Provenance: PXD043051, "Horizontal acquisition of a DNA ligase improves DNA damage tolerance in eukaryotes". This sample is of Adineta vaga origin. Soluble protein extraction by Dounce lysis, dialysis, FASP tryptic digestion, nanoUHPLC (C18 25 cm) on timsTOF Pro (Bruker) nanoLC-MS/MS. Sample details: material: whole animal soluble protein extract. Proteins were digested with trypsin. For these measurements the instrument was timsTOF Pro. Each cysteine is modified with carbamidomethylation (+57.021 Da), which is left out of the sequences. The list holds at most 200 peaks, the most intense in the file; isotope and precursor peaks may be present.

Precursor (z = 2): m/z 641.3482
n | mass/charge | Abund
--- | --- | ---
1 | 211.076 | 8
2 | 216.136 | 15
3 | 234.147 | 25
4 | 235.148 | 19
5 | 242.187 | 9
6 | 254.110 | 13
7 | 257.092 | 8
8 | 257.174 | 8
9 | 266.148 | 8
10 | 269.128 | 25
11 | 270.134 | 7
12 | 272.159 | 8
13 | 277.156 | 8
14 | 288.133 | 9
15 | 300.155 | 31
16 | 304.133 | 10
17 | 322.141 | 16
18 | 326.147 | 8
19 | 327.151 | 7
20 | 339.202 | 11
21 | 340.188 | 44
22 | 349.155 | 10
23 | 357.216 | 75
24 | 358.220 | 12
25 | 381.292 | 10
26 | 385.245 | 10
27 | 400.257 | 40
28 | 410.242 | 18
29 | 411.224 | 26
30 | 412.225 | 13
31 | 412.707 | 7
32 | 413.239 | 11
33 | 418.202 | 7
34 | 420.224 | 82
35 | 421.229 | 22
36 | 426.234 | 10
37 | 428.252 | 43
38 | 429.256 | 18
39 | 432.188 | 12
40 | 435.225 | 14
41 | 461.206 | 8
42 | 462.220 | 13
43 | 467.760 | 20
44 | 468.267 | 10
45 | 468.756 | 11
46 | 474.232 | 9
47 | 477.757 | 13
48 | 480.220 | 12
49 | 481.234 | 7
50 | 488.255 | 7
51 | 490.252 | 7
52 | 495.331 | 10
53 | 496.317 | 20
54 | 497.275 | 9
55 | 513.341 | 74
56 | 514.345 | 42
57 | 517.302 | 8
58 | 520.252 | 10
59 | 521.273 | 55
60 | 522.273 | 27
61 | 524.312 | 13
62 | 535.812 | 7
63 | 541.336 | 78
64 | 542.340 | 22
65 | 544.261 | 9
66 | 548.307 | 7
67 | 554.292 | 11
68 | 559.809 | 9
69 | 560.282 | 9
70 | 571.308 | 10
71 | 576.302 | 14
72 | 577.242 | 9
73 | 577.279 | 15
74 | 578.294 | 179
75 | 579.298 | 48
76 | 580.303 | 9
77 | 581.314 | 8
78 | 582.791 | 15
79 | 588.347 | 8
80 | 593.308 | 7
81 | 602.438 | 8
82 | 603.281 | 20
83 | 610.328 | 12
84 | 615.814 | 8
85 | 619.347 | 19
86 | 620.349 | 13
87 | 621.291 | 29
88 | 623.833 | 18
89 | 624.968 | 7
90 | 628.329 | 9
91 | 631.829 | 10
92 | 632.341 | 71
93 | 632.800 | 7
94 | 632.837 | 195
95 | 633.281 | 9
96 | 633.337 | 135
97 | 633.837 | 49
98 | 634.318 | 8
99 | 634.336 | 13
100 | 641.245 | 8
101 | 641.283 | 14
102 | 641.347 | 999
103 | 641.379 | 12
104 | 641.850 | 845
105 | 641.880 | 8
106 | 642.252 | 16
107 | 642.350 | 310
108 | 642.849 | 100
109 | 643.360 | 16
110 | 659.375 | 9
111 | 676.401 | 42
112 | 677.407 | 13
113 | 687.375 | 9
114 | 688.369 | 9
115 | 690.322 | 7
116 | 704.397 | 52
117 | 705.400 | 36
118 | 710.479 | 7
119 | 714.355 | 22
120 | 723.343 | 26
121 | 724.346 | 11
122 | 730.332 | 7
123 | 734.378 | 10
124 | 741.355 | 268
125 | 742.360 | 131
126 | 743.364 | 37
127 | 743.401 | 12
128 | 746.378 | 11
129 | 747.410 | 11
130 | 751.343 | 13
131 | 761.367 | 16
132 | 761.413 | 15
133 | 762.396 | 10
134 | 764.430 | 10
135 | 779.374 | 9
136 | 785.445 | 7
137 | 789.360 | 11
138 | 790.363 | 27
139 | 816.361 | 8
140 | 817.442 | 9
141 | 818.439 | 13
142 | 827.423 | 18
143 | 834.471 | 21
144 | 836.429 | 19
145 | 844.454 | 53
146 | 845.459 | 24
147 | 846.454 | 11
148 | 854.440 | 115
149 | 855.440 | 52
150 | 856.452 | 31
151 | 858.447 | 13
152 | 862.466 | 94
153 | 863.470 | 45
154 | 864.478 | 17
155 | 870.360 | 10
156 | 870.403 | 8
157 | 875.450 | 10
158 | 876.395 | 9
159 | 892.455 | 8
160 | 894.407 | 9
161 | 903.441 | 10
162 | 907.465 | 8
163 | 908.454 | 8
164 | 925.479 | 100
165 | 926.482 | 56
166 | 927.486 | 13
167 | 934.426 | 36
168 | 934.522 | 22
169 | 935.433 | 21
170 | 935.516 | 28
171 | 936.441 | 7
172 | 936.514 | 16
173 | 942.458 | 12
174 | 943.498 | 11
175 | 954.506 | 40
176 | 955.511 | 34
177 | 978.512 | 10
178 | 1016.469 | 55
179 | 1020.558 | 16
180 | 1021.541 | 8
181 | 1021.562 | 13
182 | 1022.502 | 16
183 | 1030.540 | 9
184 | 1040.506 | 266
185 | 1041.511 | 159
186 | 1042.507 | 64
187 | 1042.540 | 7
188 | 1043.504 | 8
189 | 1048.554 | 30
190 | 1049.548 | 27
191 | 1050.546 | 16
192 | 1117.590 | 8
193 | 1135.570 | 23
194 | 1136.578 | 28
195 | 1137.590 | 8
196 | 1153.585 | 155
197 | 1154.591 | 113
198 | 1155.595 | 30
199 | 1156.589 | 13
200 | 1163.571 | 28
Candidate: KLDALYGTWSK, probability 0.99
Mods: none
Theoretical neutral mass: 1280.6765 Da
Precursor error: +4.2 ppm
Matched intensity: 81%
Order not shown by the fragments: none
Assignments:
- 216.136: y2-H2O
- 234.147: y2
- 242.187: b2
- 277.156: int LY
- 288.133: int TW
- 300.155: int LDA
- 322.141: int YGT
- 339.202: b3-H2O
- 340.188: b3-NH3
- 357.216: b3
- 358.220: b3+i
- 400.257: a4
- 410.242: b4-H2O
- 411.224: b4-NH3
- 412.225: b4-NH3+i
- 413.239: int LDAL
- 420.224: y3
- 421.229: y3+i
- 428.252: b4
- 429.256: b4+i
- 432.188: int GTWS
- 435.225: int LYGT
- 513.341: a5
- 514.345: a5+i
- 521.273: y4
- 522.273: y4+i
- 524.312: b5-NH3
- 541.336: b5
- 542.340: b5+i
- 560.282: y5-H2O
- 578.294: y5
- 579.298: y5+i
- 580.303: y5+2i
- 632.341: parent-H2O²⁺
- 632.837: parent-NH3²⁺
- 633.337: parent-NH3²⁺+i
- 633.837: parent-NH3²⁺+2i
- 634.336: parent-NH3²⁺+3i
- 641.347: parent²⁺
- 641.850: parent²⁺+i
- 642.350: parent²⁺+2i
- 642.849: parent²⁺+3i
- 676.401: a6
- 677.407: a6+i
- 687.375: b6-NH3
- 704.397: b6
- 705.400: b6+i
- 723.343: y6-H2O
- 724.346: y6-H2O+i
- 741.355: y6
- 742.360: y6+i
- 743.364: y6+2i
- 743.401: b7-H2O
- 761.413: b7
- 834.471: a8
- 836.429: y7-H2O
- 844.454: b8-H2O
- 845.459: b8-H2O+i
- 854.440: y7
- 855.440: y7+i
- 862.466: b8
- 863.470: b8+i
- 864.478: b8+2i
- 907.465: y8-H2O
- 908.454: y8-NH3
- 925.479: y8
- 926.482: y8+i
- 927.486: y8+2i
- 1020.558: a9
- 1021.562: a9+i
- 1022.502: y9-H2O
- 1030.540: b9-H2O
- 1040.506: y9
- 1041.511: y9+i
- 1042.507: y9+2i
- 1043.504: y9+3i
- 1048.554: b9
- 1049.548: b9+i
- 1050.546: b9+2i
- 1135.570: b10
- 1136.578: y10-NH3
- 1137.590: y10-NH3+i
- 1153.585: y10
- 1154.591: y10+i
- 1155.595: y10+2i
- 1156.589: y10+3i